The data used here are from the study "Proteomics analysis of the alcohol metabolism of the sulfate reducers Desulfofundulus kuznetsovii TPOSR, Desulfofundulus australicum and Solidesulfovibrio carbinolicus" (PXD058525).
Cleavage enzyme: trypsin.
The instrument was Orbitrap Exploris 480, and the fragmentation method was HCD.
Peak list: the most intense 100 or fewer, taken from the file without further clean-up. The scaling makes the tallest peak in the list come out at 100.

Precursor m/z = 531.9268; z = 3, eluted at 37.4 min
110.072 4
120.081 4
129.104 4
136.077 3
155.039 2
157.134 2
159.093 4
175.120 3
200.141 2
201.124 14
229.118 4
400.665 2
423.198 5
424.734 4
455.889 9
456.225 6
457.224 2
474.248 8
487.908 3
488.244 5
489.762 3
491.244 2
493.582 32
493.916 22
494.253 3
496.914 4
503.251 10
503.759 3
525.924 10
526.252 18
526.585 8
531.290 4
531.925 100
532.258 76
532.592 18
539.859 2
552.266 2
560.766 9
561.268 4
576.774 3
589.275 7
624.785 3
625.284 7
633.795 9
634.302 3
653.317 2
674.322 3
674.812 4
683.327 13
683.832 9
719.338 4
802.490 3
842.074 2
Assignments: 175.120 (y1), 201.124 (a2), 229.118 (b2), 455.889 (y12+++), 456.225 (y12+++ iso1), 474.248 (y4), 493.582 (y13+++), 493.916 (y13+++ iso1), 494.253 (y13+++ iso2), 525.924 (precursor-H2O+++), 526.252 (precursor-NH3+++), 526.585 (precursor-NH3+++ iso1), 531.925 (precursor+++), 532.258 (precursor+++ iso1), 532.592 (precursor+++ iso2), 576.774 (y10++), 589.275 (y5), 624.785 (y11-H2O++), 625.284 (y11-NH3++), 633.795 (y11++), 634.302 (y11++ iso1), 674.322 (y12-H2O++), 674.812 (y12-NH3++), 683.327 (y12++), 683.832 (y12++ iso1)
Top hit: DLVNLGLLEDQNGR, carrying a calcium ion in place of two protons (+37.947 Da) at an undetermined site (confidence 40%) or something else (confidence 60%)
Observed mass: 1592.759 Da